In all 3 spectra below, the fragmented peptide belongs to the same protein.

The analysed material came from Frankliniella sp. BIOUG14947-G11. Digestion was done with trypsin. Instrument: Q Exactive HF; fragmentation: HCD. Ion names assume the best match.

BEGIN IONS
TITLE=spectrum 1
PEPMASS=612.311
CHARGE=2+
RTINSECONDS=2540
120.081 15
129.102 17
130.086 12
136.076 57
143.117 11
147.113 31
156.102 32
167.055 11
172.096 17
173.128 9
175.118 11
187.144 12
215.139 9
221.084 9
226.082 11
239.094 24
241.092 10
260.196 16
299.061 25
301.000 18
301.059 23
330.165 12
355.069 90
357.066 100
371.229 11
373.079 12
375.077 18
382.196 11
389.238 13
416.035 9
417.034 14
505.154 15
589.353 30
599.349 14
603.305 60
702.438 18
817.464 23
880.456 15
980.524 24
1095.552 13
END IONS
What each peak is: 147.113 [y1 +K]; 260.196 [y2 +L]; 389.238 [y3 +E]; 589.353 [y4 +K[+72.0211]]; 702.438 [y5 +L]; 817.464 [y6 +D]; 980.524 [y7 +Y]; 1095.552 [y8 +D]; 129.102 [y1-H2O]; 130.086 [y1-NH3]; 371.229 [y3-H2O]; 226.082 [b2-H2O]; 505.154 [b4-NH3]; 603.305 [parent-H2O²⁺]; 136.076 [Imm-Y]
Best hit: QDYDLK[+72.0211]ELK - 90%

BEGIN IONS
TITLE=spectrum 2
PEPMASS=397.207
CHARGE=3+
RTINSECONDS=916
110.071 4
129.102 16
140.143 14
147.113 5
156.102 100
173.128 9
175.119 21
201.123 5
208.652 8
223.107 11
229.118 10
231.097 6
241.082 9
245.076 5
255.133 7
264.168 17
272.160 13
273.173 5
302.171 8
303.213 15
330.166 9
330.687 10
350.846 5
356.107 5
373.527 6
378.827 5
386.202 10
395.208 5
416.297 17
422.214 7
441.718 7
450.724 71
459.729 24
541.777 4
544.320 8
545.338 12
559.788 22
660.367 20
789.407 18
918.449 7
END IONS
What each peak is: 175.119 [y1 +R]; 303.213 [y2 +K]; 416.297 [y3 +L]; 208.652 [y3²⁺]; 545.338 [y4 +E]; 273.173 [y4²⁺]; 660.367 [y5 +D]; 330.687 [y5²⁺]; 789.407 [y6 +E]; 395.208 [y6²⁺]; 918.449 [y7 +E]; 459.729 [y7²⁺]; 559.788 [y8²⁺ +K[+72.0211]]; 373.527 [y8³⁺]; 272.160 [b2 +AK[+72.0211]]; 264.168 [y4-H2O²⁺]; 386.202 [y6-H2O²⁺]; 450.724 [y7-H2O²⁺]; 255.133 [b2-NH3]; 245.076 [internal ED]; 302.171 [internal K[+72.0211]E-CO]; 330.166 [internal K[+72.0211]E]
Best hit: AK[+72.0211]EEDELKR - 90%

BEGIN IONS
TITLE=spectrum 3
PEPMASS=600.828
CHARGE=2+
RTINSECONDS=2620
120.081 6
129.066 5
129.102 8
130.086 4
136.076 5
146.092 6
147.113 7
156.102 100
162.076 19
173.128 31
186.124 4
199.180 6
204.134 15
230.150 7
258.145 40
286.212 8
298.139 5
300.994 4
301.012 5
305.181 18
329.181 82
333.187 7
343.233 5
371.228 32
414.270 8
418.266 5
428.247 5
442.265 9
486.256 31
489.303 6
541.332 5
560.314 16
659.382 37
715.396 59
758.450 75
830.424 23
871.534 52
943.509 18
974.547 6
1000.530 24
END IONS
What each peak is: 147.113 [y1 +K]; 204.134 [y2 +G]; 305.181 [y3 +T]; 418.266 [y4 +L]; 489.303 [y5 +A]; 715.396 [y7 +PE]; 830.424 [y8 +D]; 943.509 [y9 +L]; 1000.530 [y10 +G]; 258.145 [b2 +K[+72.0211]G]; 371.228 [b3 +L]; 486.256 [b4 +D]; 129.102 [y1-H2O]; 130.086 [y1-NH3]; 186.124 [y2-H2O]; 173.128 [a1]; 230.150 [a2]; 343.233 [a3]; 298.139 [internal PEA]
Best hit: K[+72.0211]GLDPEALTGK - 90%

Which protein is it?
Troponin T isoform X4 (LOC113203196, A0A9C6UEJ9, Frankliniella occidentalis).

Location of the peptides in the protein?
AKEEDELKR (75-83), QDYDLKELK (234-242), KGLDPEALTGK (256-266).

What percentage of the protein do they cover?
Together they cover 29 out of 395 residues (7%).